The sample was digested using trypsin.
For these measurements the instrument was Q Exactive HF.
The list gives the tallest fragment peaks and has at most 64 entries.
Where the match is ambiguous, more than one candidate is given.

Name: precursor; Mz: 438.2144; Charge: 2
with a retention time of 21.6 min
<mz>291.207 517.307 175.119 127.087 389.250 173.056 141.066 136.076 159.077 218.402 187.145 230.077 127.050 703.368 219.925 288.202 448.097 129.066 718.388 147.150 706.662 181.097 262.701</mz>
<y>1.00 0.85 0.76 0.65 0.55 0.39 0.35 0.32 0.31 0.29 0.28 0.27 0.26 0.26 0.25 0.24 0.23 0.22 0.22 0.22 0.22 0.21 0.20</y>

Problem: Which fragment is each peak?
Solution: {"b2": 173.056, "y1": 175.119, "b3": 230.077, "y2": 288.202, "y3": 389.250, "y4": 517.307, "y6": 703.368}

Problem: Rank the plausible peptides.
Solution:
1. DGGEQTLR - 0.99